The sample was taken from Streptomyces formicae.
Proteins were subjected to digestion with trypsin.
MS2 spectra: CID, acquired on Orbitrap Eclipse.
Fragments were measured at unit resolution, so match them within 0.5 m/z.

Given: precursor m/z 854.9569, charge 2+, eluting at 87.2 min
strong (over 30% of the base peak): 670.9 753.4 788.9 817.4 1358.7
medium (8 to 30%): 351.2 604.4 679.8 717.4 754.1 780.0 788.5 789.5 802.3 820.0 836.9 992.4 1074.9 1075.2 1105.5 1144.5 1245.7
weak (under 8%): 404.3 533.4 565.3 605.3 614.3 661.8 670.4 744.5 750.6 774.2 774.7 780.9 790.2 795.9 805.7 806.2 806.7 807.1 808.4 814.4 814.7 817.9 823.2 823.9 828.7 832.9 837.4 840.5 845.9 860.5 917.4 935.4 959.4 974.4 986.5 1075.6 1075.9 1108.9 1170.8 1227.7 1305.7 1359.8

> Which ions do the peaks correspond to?
351.2 [y4], 565.3 [y6 +TL], 935.4 [y10], 992.4 [y11 +G], 1105.5 [y12 +L], 1305.7 [y14 +EA], 404.3 [b1 +[+304.2071]-V], 533.4 [b2 +E], 604.4 [b3 +A], 717.4 [b4 +L], 986.5 [b7 +GPD], 1144.5 [b9 +GT], 1245.7 [b10 +T], 1358.7 [b11 +L], 917.4 [y10-18], 974.4 [y11-18], 1227.7 [b10-18], 845.9 [prec-18^2], 605.3 [b3 M+1], 1359.8 [b11 M+1]

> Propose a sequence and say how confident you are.
1) [+304.2071]-VEALGPDGTTLFAGG	confident, 99%